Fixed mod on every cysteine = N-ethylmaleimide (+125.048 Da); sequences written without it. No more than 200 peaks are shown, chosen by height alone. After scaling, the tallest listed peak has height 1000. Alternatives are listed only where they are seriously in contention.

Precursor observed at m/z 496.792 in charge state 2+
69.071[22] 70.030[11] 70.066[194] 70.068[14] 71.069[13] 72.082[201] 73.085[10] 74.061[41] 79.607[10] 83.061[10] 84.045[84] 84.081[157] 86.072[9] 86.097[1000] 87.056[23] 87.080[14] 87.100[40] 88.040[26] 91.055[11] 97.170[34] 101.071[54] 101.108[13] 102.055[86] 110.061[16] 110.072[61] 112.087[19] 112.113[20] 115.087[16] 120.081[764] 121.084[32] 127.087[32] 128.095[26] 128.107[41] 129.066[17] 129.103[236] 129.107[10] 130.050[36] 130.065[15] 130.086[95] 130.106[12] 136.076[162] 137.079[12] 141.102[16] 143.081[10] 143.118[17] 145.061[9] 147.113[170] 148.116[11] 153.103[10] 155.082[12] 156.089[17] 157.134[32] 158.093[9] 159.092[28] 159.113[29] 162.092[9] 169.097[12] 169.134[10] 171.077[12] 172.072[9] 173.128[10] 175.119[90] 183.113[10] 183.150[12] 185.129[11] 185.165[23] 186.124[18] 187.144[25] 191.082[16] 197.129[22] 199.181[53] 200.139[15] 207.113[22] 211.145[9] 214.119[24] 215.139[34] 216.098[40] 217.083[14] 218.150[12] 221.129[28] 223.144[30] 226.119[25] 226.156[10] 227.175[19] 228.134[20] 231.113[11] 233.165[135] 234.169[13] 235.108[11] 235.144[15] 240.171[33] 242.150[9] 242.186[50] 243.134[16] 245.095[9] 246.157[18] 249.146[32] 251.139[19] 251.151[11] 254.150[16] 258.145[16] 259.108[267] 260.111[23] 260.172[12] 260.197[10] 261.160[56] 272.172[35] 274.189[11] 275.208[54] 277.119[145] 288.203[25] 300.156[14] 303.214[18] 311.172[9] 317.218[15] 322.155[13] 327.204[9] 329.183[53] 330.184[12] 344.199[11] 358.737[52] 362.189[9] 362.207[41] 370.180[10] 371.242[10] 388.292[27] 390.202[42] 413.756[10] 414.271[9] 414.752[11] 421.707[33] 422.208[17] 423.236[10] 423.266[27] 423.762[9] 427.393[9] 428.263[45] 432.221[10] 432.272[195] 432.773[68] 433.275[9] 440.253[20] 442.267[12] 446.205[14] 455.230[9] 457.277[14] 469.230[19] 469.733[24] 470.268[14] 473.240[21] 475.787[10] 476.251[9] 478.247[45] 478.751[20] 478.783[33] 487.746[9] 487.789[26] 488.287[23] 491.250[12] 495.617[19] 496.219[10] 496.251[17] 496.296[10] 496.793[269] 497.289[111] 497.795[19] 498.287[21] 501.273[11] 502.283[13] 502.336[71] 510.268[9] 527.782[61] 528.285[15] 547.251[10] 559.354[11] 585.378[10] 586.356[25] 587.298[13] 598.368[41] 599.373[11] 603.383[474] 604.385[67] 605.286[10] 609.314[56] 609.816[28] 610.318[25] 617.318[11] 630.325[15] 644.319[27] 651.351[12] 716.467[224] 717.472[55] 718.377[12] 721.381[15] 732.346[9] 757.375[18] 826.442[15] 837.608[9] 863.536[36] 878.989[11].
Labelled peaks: {"147.113": "y1", "275.208": "y2", "388.292": "y3", "502.336": "y4", "603.383": "y5", "716.467": "y6", "358.737": "y6^2+", "863.536": "y7", "432.272": "y7^2+", "130.050": "b1", "277.119": "b2", "390.202": "b3", "491.250": "b4", "718.377": "b6", "129.103": "y1-H2O", "130.086": "y1-NH3", "585.378": "y5-H2O", "586.356": "y5-NH3", "423.266": "y7-H2O^2+", "423.762": "y7-NH3^2+", "259.108": "b2-H2O", "473.240": "b4-H2O", "102.055": "a1", "362.207": "a3", "487.789": "prec-H2O^2+", "496.793": "prec^2+", "187.144": "internal IT-CO", "197.129": "internal IT-H2O", "200.139": "internal NL-CO", "215.139": "internal IT", "216.098": "internal TN", "228.134": "internal NL", "233.165": "internal FI-CO", "242.186": "internal LK", "261.160": "internal FI", "311.172": "internal ITN-H2O", "329.183": "internal ITN", "442.267": "internal ITNL", "457.277": "internal TNLK", "476.251": "internal FITN", "74.061": "immonium T", "84.081": "immonium K-NH3", "86.097": "immonium L/I", "87.056": "immonium N", "101.108": "immonium K", "120.081": "immonium F", "87.100": "immonium L/I 13C", "121.084": "immonium F 13C", "148.116": "y1 13C", "234.169": "internal FI-CO 13C", "260.111": "b2-H2O 13C", "330.184": "internal ITN 13C", "432.773": "y7^2+ 13C", "433.275": "y7^2+ 13C2", "488.287": "prec-H2O^2+ 13C", "604.385": "y5 13C", "717.472": "y6 13C"}
Putative peptide: [Acetyl]-SFITNLKK, very high, 99%
Modified residues: acetylation on the N-terminus
Intensity explained: 62%
Species: Drosophila melanogaster
Neutral mass: 991.569 Da

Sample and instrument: Taxonomy: Drosophila melanogaster. Experimental condition: strain: S2R+; material: cells; genotype: control knockdown (lacZ dsRNA). Protein cleavage by trypsin. Instrument: Q Exactive Plus, HCD.